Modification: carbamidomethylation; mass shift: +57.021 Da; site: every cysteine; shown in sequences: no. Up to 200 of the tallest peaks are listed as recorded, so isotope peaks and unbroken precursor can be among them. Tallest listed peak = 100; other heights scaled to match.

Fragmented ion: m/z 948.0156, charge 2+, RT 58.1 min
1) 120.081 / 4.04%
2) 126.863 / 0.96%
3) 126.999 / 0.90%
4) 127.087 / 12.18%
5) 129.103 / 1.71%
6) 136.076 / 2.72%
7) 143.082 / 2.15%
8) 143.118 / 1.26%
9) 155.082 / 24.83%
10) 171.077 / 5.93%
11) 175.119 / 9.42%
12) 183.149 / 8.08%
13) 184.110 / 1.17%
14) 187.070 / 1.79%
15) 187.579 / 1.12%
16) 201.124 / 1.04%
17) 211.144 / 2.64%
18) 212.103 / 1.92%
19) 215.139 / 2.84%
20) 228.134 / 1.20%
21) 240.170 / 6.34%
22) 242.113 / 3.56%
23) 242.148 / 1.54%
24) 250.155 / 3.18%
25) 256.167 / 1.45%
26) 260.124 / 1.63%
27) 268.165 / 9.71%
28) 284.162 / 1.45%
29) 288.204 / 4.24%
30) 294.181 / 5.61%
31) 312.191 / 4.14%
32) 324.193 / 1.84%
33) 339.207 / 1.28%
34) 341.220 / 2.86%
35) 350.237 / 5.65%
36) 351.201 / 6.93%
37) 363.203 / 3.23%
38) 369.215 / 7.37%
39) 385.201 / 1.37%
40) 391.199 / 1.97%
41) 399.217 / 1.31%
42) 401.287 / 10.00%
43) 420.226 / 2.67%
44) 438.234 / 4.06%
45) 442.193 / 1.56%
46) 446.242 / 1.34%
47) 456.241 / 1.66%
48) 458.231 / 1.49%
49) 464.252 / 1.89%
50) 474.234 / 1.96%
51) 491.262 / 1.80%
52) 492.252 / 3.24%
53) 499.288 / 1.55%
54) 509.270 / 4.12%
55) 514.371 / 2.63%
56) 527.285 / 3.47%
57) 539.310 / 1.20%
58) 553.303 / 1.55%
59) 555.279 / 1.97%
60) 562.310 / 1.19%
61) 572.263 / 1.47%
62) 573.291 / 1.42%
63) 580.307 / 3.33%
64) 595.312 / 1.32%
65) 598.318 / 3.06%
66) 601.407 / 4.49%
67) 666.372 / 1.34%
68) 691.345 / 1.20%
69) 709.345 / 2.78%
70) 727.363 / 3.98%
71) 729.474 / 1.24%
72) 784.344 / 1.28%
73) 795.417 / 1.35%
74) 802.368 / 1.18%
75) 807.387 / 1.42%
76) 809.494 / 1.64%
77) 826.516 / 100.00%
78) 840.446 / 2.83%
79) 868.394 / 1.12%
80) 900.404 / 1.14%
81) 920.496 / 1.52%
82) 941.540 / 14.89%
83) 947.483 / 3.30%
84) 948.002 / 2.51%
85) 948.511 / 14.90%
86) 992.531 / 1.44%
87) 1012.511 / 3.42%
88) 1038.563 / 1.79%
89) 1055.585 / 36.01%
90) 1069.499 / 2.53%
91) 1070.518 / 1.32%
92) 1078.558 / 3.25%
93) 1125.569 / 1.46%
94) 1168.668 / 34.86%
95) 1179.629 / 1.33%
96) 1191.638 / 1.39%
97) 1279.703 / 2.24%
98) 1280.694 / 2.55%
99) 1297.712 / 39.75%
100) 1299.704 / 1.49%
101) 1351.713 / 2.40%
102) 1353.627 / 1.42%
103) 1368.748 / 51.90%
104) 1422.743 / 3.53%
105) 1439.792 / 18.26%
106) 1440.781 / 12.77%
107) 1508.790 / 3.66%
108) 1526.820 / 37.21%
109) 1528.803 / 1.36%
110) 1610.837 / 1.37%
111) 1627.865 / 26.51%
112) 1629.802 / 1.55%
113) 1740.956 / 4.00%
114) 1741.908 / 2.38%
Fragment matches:
y1 +R	175.119
y2 +L	288.204
y3 +L	401.287
y4 +I	514.371
y5 +S	601.407
y7 +PQ	826.516
y8 +D	941.540
y9 +N	1055.585
y10 +L	1168.668
y11 +E	1297.712
y12 +A	1368.748
y13 +A	1439.792
y14 +S	1526.820
y15 +T	1627.865
y16 +I	1740.956
b2 +GP	155.082
b3 +I	268.165
b4 +T	369.215
b5 +S	456.241
b6 +A	527.285
b7 +A	598.318
b8 +E	727.363
b9 +L	840.446
y7-NH3	809.494
y9-NH3	1038.563
y11-H2O	1279.703
y11-NH3	1280.694
y12-NH3	1351.713
y15-NH3	1610.837
b3-H2O	250.155
b4-H2O	351.201
b5-H2O	438.234
b6-H2O	509.270
b7-H2O	580.307
b8-H2O	709.345
a2	127.087
a3	240.170
a4	341.220
a6	499.288
internal-AA	143.082
internal-PI-CO	183.149
internal-SI	201.124
internal-PI	211.144
internal-IT	215.139
internal-LN	228.134
internal-TSA-H2O	242.113
internal-TSA	260.124
internal-PIT-H2O	294.181
internal-PIT	312.191
Best hit: GPITSAAELNDPQSILLR
Assignment confidence: high, 99%
Elemental formula: C82H139N23O28; Theoretical neutral mass: 1894.0160 Da; Backbone bonds with an ion: 15 of 17; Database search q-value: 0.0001; Taxon: Homo sapiens; Neutral mass: 1894.017 Da

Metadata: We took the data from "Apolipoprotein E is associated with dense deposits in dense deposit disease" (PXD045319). Sample origin: Homo sapiens. Conditions of this sample: material: laser-microdissected glomeruli (FFPE kidney biopsy). The sample was digested using trypsin.